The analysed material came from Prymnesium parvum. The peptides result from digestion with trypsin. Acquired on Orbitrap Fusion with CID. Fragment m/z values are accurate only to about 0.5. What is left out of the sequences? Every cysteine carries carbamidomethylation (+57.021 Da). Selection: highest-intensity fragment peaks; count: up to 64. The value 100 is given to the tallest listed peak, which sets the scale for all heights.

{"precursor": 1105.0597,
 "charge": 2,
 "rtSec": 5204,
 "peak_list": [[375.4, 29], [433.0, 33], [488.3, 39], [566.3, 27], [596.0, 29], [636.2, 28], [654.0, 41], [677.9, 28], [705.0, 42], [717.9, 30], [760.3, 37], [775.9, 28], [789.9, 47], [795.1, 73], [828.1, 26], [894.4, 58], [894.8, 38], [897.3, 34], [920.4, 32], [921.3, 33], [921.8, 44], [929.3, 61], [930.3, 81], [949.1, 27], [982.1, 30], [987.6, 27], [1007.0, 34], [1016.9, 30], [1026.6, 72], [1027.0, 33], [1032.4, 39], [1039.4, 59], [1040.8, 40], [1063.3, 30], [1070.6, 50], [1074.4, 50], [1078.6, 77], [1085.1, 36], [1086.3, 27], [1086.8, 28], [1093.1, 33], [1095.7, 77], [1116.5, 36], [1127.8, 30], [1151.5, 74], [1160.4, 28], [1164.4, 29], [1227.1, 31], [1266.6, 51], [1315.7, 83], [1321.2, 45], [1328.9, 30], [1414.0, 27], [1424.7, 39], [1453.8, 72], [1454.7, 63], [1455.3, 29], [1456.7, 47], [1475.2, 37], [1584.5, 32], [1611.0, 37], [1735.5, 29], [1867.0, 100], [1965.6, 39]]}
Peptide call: AAVSTEILSAENEPEPEVVPK
Certainty: probable
Next best: nothing close
Modified residues: none
Molecular formula: C96H157N23O36
Monoisotopic mass: 2208.1162 Da
Error: -5.1 ppm
Bonds covered: 4 of 20
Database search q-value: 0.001
Taxon: Prymnesium parvum
Assigned peaks:
| m/z | ion |
|---|---|
| 894.4 | y8 |
| 1266.6 | y11 |
| 1315.7 | b13 |
| 1424.7 | y13 |
| 1867.0 | b18 |